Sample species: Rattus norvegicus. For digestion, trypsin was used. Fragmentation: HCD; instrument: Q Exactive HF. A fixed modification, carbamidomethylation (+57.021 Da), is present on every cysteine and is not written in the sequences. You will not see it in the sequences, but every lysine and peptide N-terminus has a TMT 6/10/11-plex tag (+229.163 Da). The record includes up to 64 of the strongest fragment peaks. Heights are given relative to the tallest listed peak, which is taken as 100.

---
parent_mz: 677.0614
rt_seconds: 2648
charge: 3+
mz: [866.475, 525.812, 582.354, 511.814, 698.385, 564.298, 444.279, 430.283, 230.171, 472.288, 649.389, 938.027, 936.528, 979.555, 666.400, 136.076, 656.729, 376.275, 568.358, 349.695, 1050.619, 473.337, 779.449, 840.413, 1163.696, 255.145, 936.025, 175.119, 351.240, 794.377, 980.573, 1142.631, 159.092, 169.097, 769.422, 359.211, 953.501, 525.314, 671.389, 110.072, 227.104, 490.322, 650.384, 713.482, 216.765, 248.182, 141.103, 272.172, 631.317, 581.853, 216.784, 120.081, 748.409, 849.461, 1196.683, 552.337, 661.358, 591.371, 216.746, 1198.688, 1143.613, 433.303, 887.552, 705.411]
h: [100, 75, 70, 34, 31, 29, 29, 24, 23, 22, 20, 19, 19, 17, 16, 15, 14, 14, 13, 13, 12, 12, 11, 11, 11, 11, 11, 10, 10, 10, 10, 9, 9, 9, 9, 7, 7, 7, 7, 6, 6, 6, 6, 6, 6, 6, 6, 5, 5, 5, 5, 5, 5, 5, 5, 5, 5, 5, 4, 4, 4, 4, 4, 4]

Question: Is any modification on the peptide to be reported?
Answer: None.

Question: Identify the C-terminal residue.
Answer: Residue: arginine (R).

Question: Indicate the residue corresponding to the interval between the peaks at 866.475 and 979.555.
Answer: Measured gap 113.080 versus residue mass 113.084: a match to leucine or isoleucine (L/I).

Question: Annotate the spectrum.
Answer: 175.119 y1+ +R; 272.172 y2+ +P; 472.288 y4+ +IS; 698.385 y6+ +PE; 349.695 y6++; 769.422 y7+ +A; 866.475 y8+ +P; 979.555 y9+ +L; 1142.631 y10+ +Y; 351.240 b2++ +KN; 887.552 b3+ +W; 444.279 b3++; 1050.619 b4+ +Y; 525.812 b4++; 1163.696 b5+ +L; 582.354 b5++; 666.400 b7++ +PA; 779.449 b9++ +PE; 255.145 y2-NH3+; 671.389 prec-NH3+++; 141.103 internal-PA-CO; 169.097 internal-PA; 227.104 internal-PE; 136.076 immonium Y; 159.092 immonium W; 230.171 cleaved tag

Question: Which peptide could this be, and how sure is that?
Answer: {"KNWYLPAPEISPR": "near certain"}
Likely also present: FLEETNCLYAAEGQR/3 at m/z 677.33, with 490.322 b2+; 631.317 y6+; 748.409 b4+; 794.377 y7+; 849.461 b5+